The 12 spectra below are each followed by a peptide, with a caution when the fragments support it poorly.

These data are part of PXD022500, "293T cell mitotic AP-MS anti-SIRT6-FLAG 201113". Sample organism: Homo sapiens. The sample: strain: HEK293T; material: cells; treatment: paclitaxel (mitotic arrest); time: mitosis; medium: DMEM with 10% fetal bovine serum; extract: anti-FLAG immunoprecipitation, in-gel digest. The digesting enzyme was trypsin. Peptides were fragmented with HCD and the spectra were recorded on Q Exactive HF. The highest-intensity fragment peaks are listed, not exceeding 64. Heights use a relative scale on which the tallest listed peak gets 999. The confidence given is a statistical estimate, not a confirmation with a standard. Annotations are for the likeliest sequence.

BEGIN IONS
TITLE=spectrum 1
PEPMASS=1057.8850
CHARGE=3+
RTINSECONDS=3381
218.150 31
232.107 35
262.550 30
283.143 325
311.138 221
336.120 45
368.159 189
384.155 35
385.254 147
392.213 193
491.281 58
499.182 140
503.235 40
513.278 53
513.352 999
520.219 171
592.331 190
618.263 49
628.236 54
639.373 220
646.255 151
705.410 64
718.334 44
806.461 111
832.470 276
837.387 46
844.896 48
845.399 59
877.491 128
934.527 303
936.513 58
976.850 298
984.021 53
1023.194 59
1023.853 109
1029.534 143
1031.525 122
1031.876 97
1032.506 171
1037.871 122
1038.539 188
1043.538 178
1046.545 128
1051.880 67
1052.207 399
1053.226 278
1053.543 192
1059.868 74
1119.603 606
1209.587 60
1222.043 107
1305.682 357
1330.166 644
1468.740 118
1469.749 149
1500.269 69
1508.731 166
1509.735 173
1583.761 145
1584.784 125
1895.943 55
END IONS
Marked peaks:
b8-H2O^2: 368.159
y3: 385.254
y4: 513.352
y11^2: 639.373
y14^2: 832.470
y18^2: 1046.545
precursor-H2O^3: 1051.880
precursor-NH3^3: 1052.207
b12: 1209.587
b25^2: 1330.166
b15: 1508.731
b15 M+1: 1509.735
Sequence: KDGNASGTTLLEALDC[Carbamidomethyl]ILPPTRPTDKPLR plus a sodium ion in place of a proton (+21.982 Da), site not determined
Assignment confidence: 40%
Measured neutral mass: 3170.633 Da

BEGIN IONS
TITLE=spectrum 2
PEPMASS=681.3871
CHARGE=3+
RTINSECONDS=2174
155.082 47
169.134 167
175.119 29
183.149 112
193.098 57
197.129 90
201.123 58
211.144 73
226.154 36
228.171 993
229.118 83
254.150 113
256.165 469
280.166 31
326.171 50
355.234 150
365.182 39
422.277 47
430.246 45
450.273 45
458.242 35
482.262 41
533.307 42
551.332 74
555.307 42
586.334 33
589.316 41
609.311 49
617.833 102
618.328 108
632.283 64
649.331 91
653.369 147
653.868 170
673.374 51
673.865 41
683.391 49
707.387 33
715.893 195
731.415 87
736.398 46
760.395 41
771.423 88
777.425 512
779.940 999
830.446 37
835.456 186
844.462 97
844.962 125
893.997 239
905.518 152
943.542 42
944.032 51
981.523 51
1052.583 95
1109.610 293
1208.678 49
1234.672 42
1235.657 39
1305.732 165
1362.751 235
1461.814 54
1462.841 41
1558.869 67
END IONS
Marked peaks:
internal-GP: 155.082
internal-PV-CO: 169.134
internal-PV: 197.129
internal-VE-CO: 201.123
internal-KP: 226.154
a2: 228.171
internal-VE: 229.118
internal-PVG: 254.150
b2: 256.165
internal-VEP: 326.171
b3: 355.234
internal-GFKP: 430.246
internal-PVGPV: 450.273
y4: 551.332
y9^2: 555.307
y11^2: 653.369
y11^2 M+1: 653.868
b13-NH3^2: 673.374
y13^2: 731.415
y6-NH3: 760.395
y14-NH3^2: 771.423
y6: 777.425
y14^2: 779.940
y15-H2O^2: 835.456
y15^2: 844.462
y15^2 M+1: 844.962
y16^2: 893.997
y7: 905.518
y8: 1052.583
y9: 1109.610
y10: 1208.678
y11: 1305.732
y13: 1461.814
y14: 1558.869
Sequence: [Carbamidomethyl]-VVVEPVGPVGFKPETFRK
Assignment confidence: 70%
Measured neutral mass: 2041.139 Da

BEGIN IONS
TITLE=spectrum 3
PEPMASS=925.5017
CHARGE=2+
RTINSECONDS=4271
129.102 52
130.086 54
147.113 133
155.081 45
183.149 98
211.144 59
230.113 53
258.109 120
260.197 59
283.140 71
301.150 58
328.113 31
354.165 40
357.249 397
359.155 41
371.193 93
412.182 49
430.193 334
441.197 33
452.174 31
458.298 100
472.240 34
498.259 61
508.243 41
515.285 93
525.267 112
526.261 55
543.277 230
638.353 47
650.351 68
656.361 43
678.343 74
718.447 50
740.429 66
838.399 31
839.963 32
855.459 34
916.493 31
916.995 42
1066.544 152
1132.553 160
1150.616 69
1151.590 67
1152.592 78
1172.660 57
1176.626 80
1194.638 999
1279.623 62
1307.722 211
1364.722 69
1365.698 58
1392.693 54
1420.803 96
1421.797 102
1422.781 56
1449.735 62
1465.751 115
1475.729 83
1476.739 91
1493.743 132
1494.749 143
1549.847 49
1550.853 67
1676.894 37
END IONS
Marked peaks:
y1-H2O: 129.102
y1-NH3: 130.086
y1: 147.113
b2-H2O: 155.081
internal-IP-CO: 183.149
internal-IP: 211.144
internal-TQ: 230.113
internal-QE: 258.109
y2: 260.197
b3-H2O: 283.140
b3: 301.150
y3: 357.249
internal-TQE: 359.155
internal-QEL: 371.193
b4-H2O: 412.182
b4: 430.193
y4: 458.298
internal-TQEL: 472.240
a5: 515.285
b5-H2O: 525.267
b5: 543.277
b6-H2O: 638.353
b6: 656.361
y6: 718.447
y7: 855.459
precursor-H2O^2: 916.493
precursor-H2O^2 M+1: 916.995
b10: 1132.553
y10-H2O: 1176.626
y10: 1194.638
b11: 1279.623
y11: 1307.722
b12: 1392.693
y12: 1420.803
y12 M+1: 1421.797
a13: 1465.751
b13-H2O: 1475.729
b13-H2O M+1: 1476.739
b13: 1493.743
b13 M+1: 1494.749
y13: 1549.847
y13 M+1: 1550.853
Sequence: ATQELIPIEDFITPLK with a sodium ion in place of a proton (+21.982 Da) (unlocalised)
Assignment confidence: 90%
Source protein: Large ribosomal subunit protein mL40 (MRPL40, Q9NQ50) | Protein's organism: Homo sapiens | Measured neutral mass: 1848.989 Da

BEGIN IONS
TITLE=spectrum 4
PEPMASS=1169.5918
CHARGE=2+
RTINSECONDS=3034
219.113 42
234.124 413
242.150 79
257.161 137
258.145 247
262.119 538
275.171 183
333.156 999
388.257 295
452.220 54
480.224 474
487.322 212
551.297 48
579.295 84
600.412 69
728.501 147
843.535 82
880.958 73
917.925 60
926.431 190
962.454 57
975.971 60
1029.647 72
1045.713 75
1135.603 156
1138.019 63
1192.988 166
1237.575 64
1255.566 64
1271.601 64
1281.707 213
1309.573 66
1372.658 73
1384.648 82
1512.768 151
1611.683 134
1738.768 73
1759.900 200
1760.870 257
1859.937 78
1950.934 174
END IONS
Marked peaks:
internal-FA: 219.113
a2: 234.124
internal-IQ: 242.150
y2-H2O: 257.161
y2-NH3: 258.145
b2: 262.119
y2: 275.171
b3: 333.156
y3: 388.257
b4: 480.224
y4: 487.322
a5: 551.297
b5: 579.295
y5: 600.412
y6: 728.501
y7: 843.535
b16-NH3^2: 917.925
b16^2: 926.431
b17^2: 975.971
y9: 1029.647
y11: 1281.707
b11: 1309.573
b15: 1738.768
y15: 1759.900
b17: 1950.934
Sequence: [Carbamidomethyl]-GFAFVTFDDHDSVDKIVIQK
Assignment confidence: 75%
Measured neutral mass: 2337.169 Da

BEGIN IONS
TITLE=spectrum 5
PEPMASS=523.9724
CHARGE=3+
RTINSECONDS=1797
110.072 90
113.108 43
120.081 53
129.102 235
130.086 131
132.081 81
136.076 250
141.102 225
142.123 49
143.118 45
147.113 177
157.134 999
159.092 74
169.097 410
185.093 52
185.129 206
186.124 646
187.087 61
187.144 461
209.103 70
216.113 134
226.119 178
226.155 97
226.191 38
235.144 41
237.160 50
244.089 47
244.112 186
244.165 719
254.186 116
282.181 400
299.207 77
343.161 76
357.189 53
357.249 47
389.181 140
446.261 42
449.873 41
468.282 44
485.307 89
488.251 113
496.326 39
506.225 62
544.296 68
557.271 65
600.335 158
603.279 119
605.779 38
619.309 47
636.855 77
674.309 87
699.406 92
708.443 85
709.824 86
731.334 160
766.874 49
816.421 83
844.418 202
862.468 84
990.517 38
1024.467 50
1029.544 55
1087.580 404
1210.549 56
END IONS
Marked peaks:
y1-H2O: 129.102
y1-NH3: 130.086
immonium Y: 136.076
y1: 147.113
a2: 157.134
b2: 185.129
internal-PQ: 226.119
y2-H2O: 226.155
y2: 244.165
b5-NH3^2: 282.181
internal-IK[Carbamidomethyl]: 299.207
internal-VDQ: 343.161
y3: 357.249
internal-PQY: 389.181
y4-NH3: 468.282
y4: 485.307
internal-PQYV: 488.251
internal-QYVD: 506.225
y9^2: 544.296
y5: 600.335
internal-PQYVD: 603.279
y10^2: 636.855
y6: 699.406
b6: 708.443
internal-PQYVDQ: 731.334
y7: 862.468
y8: 990.517
y9: 1087.580
Sequence: AIIK[Carbamidomethyl]PQYVDQIPK
Assignment confidence: 85%
PTMs: carbamidomethylation on K4 | Explained intensity: 57% | Cleavages seen: 11 of 12 | Source protein: ATP-binding cassette sub-family E member 1 (ABCE1, P61221) | Protein's organism: Homo sapiens | Measured neutral mass: 1568.895 Da

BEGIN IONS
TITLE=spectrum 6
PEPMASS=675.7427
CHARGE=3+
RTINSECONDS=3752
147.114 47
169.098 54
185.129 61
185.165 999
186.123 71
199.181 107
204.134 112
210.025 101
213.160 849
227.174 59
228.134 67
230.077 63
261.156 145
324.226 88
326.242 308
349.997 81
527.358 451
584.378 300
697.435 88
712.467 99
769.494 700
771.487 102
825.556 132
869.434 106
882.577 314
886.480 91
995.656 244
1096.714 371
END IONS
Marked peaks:
y1: 147.114
a2: 185.165
y2-H2O: 186.123
internal-LL-CO: 199.181
y2: 204.134
b2: 213.160
internal-LL: 227.174
internal-VGA: 228.134
internal-DN: 230.077
internal-PLL: 324.226
b3: 326.242
y5: 527.358
y6: 712.467
y7: 769.494
y8: 882.577
y9: 995.656
y10: 1096.714
Sequence: VLLVGADNFTLLGK[Carbamidomethyl]PLLGK
Assignment confidence: 40%
Alternatives: VLLVGADNFTLLGKPLLGK[Carbamidomethyl] (confidence 30%)
The peaks do not settle the modification site.
Measured neutral mass: 2024.206 Da

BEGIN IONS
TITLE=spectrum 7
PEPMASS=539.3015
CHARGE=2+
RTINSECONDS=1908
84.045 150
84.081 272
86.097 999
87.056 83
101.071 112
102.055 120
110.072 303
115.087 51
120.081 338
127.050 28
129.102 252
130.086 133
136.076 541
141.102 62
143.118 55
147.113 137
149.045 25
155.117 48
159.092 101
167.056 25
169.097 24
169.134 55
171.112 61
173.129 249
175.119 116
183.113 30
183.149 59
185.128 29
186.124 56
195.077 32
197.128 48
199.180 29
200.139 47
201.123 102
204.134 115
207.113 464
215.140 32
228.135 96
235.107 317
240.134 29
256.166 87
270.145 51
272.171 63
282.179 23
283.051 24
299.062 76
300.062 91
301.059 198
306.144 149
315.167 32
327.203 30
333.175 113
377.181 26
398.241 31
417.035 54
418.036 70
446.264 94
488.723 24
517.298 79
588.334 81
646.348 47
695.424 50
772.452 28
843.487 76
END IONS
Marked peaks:
immonium K-NH3: 84.081
immonium L/I: 86.097
y1-H2O: 129.102
y1-NH3: 130.086
immonium Y: 136.076
y1: 147.113
internal-AL: 185.128
a2: 207.113
b2: 235.107
internal-AAL: 256.166
b3: 306.144
y2-H2O: 315.167
internal-AALA: 327.203
y2: 333.175
b4: 377.181
y3: 446.264
y4: 517.298
y5: 588.334
y7: 772.452
y8: 843.487
Sequence: AYAALAALE[Carbamidomethyl]K
Assignment confidence: 75%
Measured neutral mass: 1076.588 Da

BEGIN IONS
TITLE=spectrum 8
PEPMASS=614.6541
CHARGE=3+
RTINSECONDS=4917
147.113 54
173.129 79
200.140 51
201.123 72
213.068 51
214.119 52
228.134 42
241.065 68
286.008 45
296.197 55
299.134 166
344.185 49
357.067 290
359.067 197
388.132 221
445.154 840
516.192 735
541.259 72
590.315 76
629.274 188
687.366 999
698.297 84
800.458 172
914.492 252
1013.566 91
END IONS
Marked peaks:
y1: 147.113
internal-LS-CO: 173.129
internal-NL-CO: 200.140
internal-LS: 201.123
a2: 213.068
internal-VN: 214.119
internal-NL: 228.134
b2: 241.065
internal-PSN: 299.134
y6^2: 344.185
b3: 388.132
b4: 445.154
b5: 516.192
internal-PSNLE: 541.259
y5: 590.315
b6: 629.274
y6: 687.366
b7-H2O: 698.297
y7: 800.458
y8: 914.492
y9: 1013.566
Sequence: C[Pyro-carbamidomethyl]PFGALSIVNLPSNLEK
Assignment confidence: 75%
Measured neutral mass: 1840.940 Da

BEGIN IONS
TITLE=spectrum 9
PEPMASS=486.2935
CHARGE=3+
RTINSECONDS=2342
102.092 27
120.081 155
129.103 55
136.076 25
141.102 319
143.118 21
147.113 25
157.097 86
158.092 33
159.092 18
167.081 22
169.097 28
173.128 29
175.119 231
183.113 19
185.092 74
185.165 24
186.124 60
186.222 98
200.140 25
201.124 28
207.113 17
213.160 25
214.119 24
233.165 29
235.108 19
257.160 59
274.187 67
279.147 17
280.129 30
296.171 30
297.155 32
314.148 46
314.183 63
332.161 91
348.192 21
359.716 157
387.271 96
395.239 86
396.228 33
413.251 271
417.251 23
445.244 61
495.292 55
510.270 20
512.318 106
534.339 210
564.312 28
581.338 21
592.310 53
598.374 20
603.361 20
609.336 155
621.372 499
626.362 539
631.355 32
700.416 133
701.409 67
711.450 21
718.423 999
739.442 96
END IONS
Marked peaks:
immonium F: 120.081
internal-PS-CO: 157.097
y1-NH3: 158.092
internal-PS-H2O: 167.081
y1: 175.119
internal-PS: 185.092
internal-IV-CO: 185.165
b1: 186.124
internal-SF-CO: 207.113
internal-IV: 213.160
internal-VN: 214.119
internal-SF: 235.108
y2-NH3: 257.160
y2: 274.187
b2-H2O: 296.171
b2-NH3: 297.155
internal-PSF-H2O: 314.148
b2: 314.183
internal-PSF: 332.161
internal-SFI: 348.192
y6^2: 359.716
y3: 387.271
b3-H2O: 395.239
b3-NH3: 396.228
b3: 413.251
internal-IPSF: 445.244
b4-NH3: 495.292
b4: 512.318
y4: 534.339
y5-H2O: 603.361
b5-NH3: 609.336
y5: 621.372
b5: 626.362
y6-H2O: 700.416
a6: 711.450
y6: 718.423
b6: 739.442
Sequence: [Carbamidomethyl]-KQVVNIPSFIVR
Assignment confidence: 85%
PTMs: carbamidomethylation on the N-terminus | Explained intensity: 82% | Cleavages seen: 11 of 11 | Source protein: Small ribosomal subunit protein uS4 (RPS9, P46781) | Protein's organism: Homo sapiens | Measured neutral mass: 1455.859 Da

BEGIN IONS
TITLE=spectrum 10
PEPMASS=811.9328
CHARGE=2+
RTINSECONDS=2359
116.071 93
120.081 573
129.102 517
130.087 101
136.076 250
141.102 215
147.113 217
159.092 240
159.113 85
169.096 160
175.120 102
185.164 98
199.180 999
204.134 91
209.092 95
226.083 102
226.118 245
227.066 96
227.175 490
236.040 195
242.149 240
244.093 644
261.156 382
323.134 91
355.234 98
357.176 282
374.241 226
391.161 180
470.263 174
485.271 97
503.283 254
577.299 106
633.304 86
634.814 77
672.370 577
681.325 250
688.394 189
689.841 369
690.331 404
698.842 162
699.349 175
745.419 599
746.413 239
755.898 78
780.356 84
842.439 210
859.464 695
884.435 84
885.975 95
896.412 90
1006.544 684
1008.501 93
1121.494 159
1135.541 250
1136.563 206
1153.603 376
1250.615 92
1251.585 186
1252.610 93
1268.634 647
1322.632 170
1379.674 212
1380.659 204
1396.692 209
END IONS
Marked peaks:
immonium F: 120.081
y1-H2O: 129.102
y1-NH3: 130.087
y1: 147.113
a2: 199.180
b2: 227.175
internal-LQ: 242.149
internal-QD: 244.093
y2: 261.156
b3: 355.234
internal-LQD: 357.176
y3: 374.241
internal-QDF: 391.161
b4: 470.263
y4-H2O: 485.271
y4: 503.283
y9^2: 577.299
y10^2: 634.814
y5: 688.394
y11-H2O^2: 689.841
y11-NH3^2: 690.331
y11^2: 698.842
y11^2 M+1: 699.349
y6: 745.419
y7-NH3: 842.439
y7: 859.464
y8: 1006.544
y9-NH3: 1136.563
y9: 1153.603
y10-H2O: 1250.615
y10-NH3: 1251.585
y10: 1268.634
y11-NH3: 1379.674
y11: 1396.692
Sequence: LLQDFFNGK[Carbamidomethyl]ELNK
Assignment confidence: 75%
Measured neutral mass: 1621.851 Da

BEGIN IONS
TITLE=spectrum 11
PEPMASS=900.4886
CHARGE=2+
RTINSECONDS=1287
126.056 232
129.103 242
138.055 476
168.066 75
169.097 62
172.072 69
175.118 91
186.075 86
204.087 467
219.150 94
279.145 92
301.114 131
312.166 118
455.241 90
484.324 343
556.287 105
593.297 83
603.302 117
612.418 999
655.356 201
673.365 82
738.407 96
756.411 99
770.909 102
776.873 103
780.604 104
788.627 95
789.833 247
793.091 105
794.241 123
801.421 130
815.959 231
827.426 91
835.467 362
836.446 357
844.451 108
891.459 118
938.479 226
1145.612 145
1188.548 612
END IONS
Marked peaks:
y1-H2O: 129.103
b3: 455.241
b4: 556.287
y5: 612.418
b5: 655.356
y12^2: 673.365
b6: 756.411
b14^2: 827.426
y10: 1145.612
b10: 1188.548
Sequence: IFH[Carbamidomethyl]TVTTTDDPVIRK
Assignment confidence: 30%
Alternatives: [Carbamidomethyl]-IFHTVTTTDDPVIRK (confidence 5%)
The peaks do not settle the modification site.
Measured neutral mass: 1798.963 Da

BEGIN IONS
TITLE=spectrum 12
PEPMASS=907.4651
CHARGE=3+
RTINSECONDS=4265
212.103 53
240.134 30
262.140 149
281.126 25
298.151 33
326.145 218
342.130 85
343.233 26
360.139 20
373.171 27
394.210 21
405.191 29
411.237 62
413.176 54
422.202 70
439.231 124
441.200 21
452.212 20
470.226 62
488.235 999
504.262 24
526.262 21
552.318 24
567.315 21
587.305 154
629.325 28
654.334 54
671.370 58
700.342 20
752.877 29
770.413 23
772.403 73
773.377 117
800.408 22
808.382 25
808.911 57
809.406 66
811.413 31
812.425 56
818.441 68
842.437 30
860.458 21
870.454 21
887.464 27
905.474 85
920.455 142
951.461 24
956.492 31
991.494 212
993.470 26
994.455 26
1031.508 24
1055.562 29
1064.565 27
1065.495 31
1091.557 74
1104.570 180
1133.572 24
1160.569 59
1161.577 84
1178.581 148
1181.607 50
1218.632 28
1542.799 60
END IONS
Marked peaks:
internal-PGG: 212.103
b2-H2O: 240.134
y2: 262.140
internal-PGGN: 326.145
internal-PED: 342.130
y3-H2O: 373.171
internal-AFW: 405.191
internal-PGGNI: 439.231
internal-VPED: 441.200
y7-NH3^2: 452.212
y4-H2O: 470.226
y4: 488.235
internal-AFWV: 504.262
internal-PGGNII: 552.318
y5: 587.305
b11-H2O^2: 629.325
b6-NH3: 654.334
b6: 671.370
y6: 773.377
b15-NH3^2: 800.408
b15^2: 808.911
b7: 818.441
b8-H2O: 887.464
b8: 905.474
y7: 920.455
y8: 991.494
b9: 1091.557
y9: 1104.570
b10-H2O: 1160.569
b10-NH3: 1161.577
b10: 1178.581
y14: 1542.799
Sequence: [Carbamidomethyl]-ISGIKDFSWSPGGNIIAFWVPEDK
Assignment confidence: 40%
Alternatives: ISGIK[Carbamidomethyl]DFSWSPGGNIIAFWVPEDK (confidence 25%); ISGIKD[Carbamidomethyl]FSWSPGGNIIAFWVPEDK (confidence 10%)
The peaks do not settle the modification site.
Measured neutral mass: 2719.373 Da